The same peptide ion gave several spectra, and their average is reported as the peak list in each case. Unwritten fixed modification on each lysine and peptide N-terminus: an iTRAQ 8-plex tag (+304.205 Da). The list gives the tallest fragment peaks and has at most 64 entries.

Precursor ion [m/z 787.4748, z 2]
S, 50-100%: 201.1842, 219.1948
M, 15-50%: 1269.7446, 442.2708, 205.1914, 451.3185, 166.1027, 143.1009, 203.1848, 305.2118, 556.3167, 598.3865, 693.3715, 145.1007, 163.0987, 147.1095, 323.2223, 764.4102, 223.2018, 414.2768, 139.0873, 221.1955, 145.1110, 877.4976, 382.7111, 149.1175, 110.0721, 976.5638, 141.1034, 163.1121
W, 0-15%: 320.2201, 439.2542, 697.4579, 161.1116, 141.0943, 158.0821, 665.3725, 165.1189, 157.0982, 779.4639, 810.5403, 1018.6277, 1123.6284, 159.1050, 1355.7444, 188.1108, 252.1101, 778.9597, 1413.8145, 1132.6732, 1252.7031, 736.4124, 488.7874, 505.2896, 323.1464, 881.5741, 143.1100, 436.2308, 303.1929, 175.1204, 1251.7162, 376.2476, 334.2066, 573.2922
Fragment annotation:
- y1, 451.3185
- y2, 598.3865
- y3, 697.4579
- y4, 810.5403
- y5, 881.5741
- y6, 1018.6277
- y7, 1132.6732
- b1, 442.2708
- b2, 556.3167
- b3, 693.3715
- b4, 764.4102
- b4++, 382.7111
- b5, 877.4976
- b5++, 439.2542
- b6, 976.5638
- b6++, 488.7874
- b7, 1123.6284
- a1, 414.2768
- a3, 665.3725
- a4, 736.4124
- precursor-NH3++, 778.9597
- internal NHA, 323.1464
- internal NHAL, 436.2308
- imm. H, 110.0721
- intact tag, 305.2118
- precursor-NH3++ iso1, 779.4639
Likeliest peptide: HNHALVFK
Confidence: 0.99
Other possibilities: -
Matched intensity: 37%
Bonds covered: 7 of 7
Source protein: Exoribonuclease 2 (rnb, P30850)
Organism: Escherichia coli

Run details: Organism of origin: Escherichia coli. MS2 fragmentation method: HCD.